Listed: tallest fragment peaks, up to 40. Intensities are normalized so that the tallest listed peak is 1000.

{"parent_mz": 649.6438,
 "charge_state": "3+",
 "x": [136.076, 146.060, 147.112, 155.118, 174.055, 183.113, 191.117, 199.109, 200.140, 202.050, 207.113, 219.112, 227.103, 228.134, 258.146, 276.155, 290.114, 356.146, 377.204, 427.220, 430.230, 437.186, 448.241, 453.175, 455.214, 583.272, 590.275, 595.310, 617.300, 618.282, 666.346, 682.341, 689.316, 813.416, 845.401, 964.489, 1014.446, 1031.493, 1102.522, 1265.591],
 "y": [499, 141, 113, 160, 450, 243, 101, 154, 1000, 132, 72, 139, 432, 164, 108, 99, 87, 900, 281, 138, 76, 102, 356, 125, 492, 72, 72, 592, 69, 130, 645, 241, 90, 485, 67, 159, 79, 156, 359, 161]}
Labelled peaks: 147.11 is y1, 276.16 is y2, 377.20 is y3, 448.24 is y4, 595.31 is y5, 666.35 is y6, 813.42 is y7, 1031.49 is y8, 1102.52 is y9, 1265.59 is y10, 228.13 is b2, 583.27 is b5, 682.34 is b6, 845.40 is b7, 258.15 is y2-H2O, 430.23 is y4-H2O, 200.14 is a2, 191.12 is int(FA-CO), 199.11 is int(PE-CO), 219.11 is int(FA), 227.10 is int(PE), 290.11 is int(AW[+31.9898]), 356.15 is int(PEE), 453.18 is int(YAW[+31.9898]), 455.21 is int(PEEV), 618.28 is int(PEEVY), 689.32 is int(PEEVYA), 136.08 is imm. Y
Candidate: NLPEEVYAW[+31.9898]FAFATEK
Confidence: very likely
Theoretical neutral mass: 1945.9098 Da; Precursor error: -0.1 ppm; Bond coverage: 12 of 15; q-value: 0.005; From protein: 5-methyltetrahydropteroyltriglutamate--homocysteine S-methyltransferase (BJF96_g7492, A0A2J8FR33)

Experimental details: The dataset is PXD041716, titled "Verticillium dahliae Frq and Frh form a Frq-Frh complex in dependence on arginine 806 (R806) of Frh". Origin (species): Verticillium dahliae JR2. Recorded for this sample: strain: JR2; material: mycelium; medium: simulated xylem medium; time: 2 days; extract: GFP pull-down eluate. Enzyme used for proteolysis: trypsin. Instrument | Q Exactive HF. Fragment peaks have been charge-reduced to 1+ wherever their charge could be determined.